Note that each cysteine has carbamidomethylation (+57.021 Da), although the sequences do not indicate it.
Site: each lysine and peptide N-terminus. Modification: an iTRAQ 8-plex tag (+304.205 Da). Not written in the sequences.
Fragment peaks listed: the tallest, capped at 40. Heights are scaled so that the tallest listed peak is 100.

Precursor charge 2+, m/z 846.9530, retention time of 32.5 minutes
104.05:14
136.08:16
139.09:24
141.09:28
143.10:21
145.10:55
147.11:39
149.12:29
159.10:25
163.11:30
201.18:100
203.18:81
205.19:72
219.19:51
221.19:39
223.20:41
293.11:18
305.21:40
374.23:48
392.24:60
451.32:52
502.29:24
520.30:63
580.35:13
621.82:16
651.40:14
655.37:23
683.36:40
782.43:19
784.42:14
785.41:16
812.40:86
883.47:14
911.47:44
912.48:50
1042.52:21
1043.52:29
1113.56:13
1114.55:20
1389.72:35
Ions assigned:
m/z 104.05: Imm-M
m/z 136.08: Imm-Y
m/z 305.21: whole tag
m/z 392.24: b1
m/z 451.32: y1
m/z 502.29: b2-H2O
m/z 520.30: b2
m/z 580.35: y2
m/z 651.40: y3
m/z 655.37: a3
m/z 683.36: b3
m/z 782.43: y4
m/z 812.40: b4
m/z 911.47: b5
m/z 912.48: b5 iso1
m/z 1042.52: b6
m/z 1113.56: b7
Top hit: SQYEVMAEK
Confidence: 0.99
Theoretical neutral mass: 1691.9014 Da; Error: -5.9 ppm; Intensity explained: 41%; Bond coverage: 8 of 8; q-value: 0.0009; Organism: Capra hircus; Order not shown by the fragments: none

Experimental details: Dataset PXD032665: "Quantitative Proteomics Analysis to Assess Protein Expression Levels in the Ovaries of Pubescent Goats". Biological source: Capra hircus. Experimental condition: strain: Anhui white goat; material: ovary; itraq mix: prepubertal and pubertal ovaries. Digestion of the proteins employed trypsin. The measurements were made on Q Exactive HF.